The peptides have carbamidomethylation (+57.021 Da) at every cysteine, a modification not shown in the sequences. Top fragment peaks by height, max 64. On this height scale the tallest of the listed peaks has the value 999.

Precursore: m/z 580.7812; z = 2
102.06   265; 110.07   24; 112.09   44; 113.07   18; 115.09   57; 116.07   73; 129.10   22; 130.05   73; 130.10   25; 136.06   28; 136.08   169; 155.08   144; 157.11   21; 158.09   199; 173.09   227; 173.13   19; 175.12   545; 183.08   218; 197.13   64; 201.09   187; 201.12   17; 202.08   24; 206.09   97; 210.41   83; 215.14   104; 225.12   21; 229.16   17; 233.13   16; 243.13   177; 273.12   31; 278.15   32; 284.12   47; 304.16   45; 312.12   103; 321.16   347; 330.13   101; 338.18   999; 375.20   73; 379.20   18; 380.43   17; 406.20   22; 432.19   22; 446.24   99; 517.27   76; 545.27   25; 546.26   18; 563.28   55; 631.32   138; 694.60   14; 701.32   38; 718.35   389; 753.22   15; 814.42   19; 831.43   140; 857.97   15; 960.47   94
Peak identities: y(1) +R 175.12; y(2) +E 304.16; y(3) +A 375.20; y(4) +A 446.24; y(5) +A 517.27; y(6) +N 631.32; y(7) +S 718.35; y(8) +L 831.43; y(9) +E 960.47; b(2) +EA 201.09; b(3) +E 330.13; y(1)-H2O 157.11; y(1)-NH3 158.09; y(7)-NH3 701.32; b(2)-H2O 183.08; b(3)-H2O 312.12; a(1) 102.06; a(2) 173.09; internal LS-CO 173.13; internal LS 201.12; internal SN 202.08; internal EL-CO 215.14; internal EL-H2O 225.12; internal EL 243.13; internal SNA 273.12; R-NH3 immonium 112.09
Ranking: {"EAELSNAAAER": "very strong"}
Mods: none | Molecular formula: C46H77N15O20 | Mass error: +0.8 ppm | Bond coverage: 9 of 10 | Species: Cupriavidus necator

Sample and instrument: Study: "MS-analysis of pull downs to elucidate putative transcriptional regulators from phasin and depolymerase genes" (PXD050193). Taxon: Cupriavidus necator H16. Digestion enzyme: trypsin. Recorded on Q Exactive HF. Peaks come from MaxQuant's processed lists, in which most multiply charged fragments are given as 1+.